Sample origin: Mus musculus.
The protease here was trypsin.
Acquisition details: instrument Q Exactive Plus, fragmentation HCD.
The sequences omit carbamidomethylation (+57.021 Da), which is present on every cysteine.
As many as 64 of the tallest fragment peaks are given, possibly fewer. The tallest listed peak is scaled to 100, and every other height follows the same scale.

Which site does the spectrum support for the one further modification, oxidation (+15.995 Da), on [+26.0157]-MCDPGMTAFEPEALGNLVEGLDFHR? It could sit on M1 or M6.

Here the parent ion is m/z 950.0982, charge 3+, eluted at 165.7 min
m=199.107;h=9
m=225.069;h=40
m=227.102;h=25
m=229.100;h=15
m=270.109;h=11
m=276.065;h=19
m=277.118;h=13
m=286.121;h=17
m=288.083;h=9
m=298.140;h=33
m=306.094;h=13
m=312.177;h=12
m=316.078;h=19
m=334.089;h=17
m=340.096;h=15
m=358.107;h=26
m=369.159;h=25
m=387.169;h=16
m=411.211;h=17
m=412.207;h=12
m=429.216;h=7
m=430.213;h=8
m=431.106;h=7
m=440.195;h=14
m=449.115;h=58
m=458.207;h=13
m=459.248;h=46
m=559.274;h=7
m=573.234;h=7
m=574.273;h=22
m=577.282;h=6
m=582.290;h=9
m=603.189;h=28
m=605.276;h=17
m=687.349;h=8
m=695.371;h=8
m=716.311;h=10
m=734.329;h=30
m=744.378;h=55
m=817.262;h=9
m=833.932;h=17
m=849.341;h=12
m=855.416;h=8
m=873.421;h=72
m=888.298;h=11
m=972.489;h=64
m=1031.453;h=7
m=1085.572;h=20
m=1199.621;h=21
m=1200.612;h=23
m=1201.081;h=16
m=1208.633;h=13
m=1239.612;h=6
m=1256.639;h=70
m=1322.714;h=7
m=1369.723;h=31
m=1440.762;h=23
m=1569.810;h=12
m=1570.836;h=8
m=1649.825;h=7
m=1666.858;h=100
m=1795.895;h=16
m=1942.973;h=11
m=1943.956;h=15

[+26.0157]-M[+15.9949]CDPGMTAFEPEALGNLVEGLDFHR, modified at M1. Placement on M1 fits b2 at 334.089, b3 at 449.115 and b5 at 603.189; placement on M6 does not.

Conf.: good
Fragment assignments:
y2	312.177
y3	459.248
y4	574.273
y6	744.378
y7	873.421
y8	972.489
y9	1085.572
y10	1199.621
y11	1256.639
y12	1369.723
y13	1440.762
y14	1569.810
y15	1666.858
y15^2+	833.932
y16	1795.895
y17	1942.973
b2	334.089
b3	449.115
b5	603.189
y7-H2O	855.416
y11-NH3	1239.612
y15-NH3	1649.825
b2-H2O	316.078
b3-H2O	431.106
b7-H2O	817.262
b8-H2O	888.298
a2	306.094
int EP-CO	199.107
int EP	227.102
int DPG	270.109
int CD	276.065
int FE	277.118
int PGM	286.121
int PEA	298.140
int PGMT	387.169
int PGMTA	458.207
int PEALGN	582.290
int PGMTAF	605.276